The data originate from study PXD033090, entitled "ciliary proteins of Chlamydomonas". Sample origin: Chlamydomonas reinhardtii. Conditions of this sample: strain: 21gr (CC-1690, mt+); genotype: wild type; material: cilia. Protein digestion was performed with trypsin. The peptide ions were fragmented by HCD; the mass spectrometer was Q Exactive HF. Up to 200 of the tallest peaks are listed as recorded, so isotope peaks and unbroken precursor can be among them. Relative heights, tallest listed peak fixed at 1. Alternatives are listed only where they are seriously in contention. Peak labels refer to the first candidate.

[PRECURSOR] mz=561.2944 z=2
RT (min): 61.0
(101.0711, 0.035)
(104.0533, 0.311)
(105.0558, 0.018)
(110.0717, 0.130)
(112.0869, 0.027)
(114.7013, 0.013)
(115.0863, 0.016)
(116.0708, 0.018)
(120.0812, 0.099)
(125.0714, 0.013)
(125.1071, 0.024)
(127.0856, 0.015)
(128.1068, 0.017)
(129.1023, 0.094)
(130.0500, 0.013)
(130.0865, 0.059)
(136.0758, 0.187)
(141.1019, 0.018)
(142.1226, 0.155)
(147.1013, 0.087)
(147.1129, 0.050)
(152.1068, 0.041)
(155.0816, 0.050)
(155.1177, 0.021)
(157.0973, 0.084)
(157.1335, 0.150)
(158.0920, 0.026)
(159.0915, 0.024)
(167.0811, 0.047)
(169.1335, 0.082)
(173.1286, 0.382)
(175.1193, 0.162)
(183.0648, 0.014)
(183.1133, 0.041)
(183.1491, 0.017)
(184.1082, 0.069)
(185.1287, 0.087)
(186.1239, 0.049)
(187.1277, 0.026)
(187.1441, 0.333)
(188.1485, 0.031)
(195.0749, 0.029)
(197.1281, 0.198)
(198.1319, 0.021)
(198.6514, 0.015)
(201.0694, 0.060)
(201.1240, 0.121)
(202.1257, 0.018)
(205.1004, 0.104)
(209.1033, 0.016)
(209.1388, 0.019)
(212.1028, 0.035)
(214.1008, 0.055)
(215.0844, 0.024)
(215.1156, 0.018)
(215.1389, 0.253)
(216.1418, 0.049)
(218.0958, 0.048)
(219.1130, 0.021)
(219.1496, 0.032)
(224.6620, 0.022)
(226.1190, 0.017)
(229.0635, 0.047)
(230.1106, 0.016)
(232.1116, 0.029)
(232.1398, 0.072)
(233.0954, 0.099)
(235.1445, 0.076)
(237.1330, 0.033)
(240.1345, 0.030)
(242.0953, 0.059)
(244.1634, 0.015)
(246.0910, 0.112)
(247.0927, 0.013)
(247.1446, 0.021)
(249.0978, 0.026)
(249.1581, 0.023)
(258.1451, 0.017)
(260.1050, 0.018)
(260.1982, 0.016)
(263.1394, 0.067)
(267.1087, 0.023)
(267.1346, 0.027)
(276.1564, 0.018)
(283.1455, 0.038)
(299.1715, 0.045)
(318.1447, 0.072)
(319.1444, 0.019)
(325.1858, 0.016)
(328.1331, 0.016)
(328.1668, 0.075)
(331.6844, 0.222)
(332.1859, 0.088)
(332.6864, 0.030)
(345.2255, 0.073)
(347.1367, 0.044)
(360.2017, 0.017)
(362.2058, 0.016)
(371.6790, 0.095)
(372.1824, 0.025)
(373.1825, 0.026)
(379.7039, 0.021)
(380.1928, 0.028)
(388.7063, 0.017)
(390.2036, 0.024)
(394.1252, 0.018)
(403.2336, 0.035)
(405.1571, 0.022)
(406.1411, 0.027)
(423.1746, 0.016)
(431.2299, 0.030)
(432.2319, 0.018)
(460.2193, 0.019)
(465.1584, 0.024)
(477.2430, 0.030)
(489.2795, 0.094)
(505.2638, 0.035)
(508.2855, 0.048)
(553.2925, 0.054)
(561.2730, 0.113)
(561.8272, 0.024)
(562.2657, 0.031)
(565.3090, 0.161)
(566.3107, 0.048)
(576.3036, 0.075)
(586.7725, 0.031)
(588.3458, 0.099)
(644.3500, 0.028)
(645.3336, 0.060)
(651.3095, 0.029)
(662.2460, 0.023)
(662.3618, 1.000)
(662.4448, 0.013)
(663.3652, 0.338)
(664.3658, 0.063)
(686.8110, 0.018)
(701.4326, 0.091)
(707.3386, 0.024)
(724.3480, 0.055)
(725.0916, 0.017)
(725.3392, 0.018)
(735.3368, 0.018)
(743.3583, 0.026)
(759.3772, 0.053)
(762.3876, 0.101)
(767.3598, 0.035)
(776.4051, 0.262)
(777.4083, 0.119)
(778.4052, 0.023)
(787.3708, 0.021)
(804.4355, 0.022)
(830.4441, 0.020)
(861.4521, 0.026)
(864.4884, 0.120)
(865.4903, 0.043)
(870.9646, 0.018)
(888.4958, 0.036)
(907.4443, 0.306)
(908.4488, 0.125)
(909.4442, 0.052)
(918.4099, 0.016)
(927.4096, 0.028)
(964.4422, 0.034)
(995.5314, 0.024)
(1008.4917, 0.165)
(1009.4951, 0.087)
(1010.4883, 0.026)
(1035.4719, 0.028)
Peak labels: 175.1193: y1 +R, 232.1398: y2 +G, 345.2255: y3 +I, 508.2855: y4 +Y, 565.3090: y5 +G, 662.3618: y6 +P, 331.6844: y6^2, 776.4051: y7 +N, 388.7063: y7^2, 907.4443: y8 +M, 1008.4917: y9 +T, 215.1389: b2 +IT, 460.2193: b4 +MN, 158.0920: y1-NH3, 215.1156: y2-NH3, 645.3336: y6-NH3, 759.3772: y7-NH3, 380.1928: y7-NH3^2, 197.1281: b2-H2O, 328.1668: b3-H2O, 187.1441: a2, 127.0856: PG-CO internal, 155.0816: PG internal, 184.1082: NP-CO internal, 205.1004: TM-CO internal, 212.1028: NP internal, 215.0844: TM-H2O internal, 218.0958: MN-CO internal, 233.0954: TM internal, 246.0910: MN internal, 318.1447: PGY internal, 347.1367: TMN internal, 431.2299: PGYI internal, 104.0533: immonium M, 112.0869: immonium R-NH3, 136.0758: immonium Y, 105.0558: immonium M iso1, 188.1485: a2 iso1, 198.1319: b2-H2O iso1, 216.1418: b2 iso1, 247.0927: MN internal iso1, 332.1859: y6^2 iso1, 332.6864: y6^2 iso2, 432.2319: PGYI internal iso1, 566.3107: y5 iso1, 663.3652: y6 iso1, 664.3658: y6 iso2, 777.4083: y7 iso1, 778.4052: y7 iso2, 908.4488: y8 iso1, 909.4442: y8 iso2, 1009.4951: y9 iso1
Putative peptide: ITMNPGYIGR
Match probability: 0.99
Modified residues: none
Chemical formula: C49H80N14O14S
Calculated monoisotopic mass: 1120.5699 Da
Precursor mass error: +3.9 ppm
Share of listed intensity explained: 54%
Cleavages seen: 9 of 9
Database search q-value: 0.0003
Neutral mass: 1120.574 Da
Order not fixed by the main ion series: none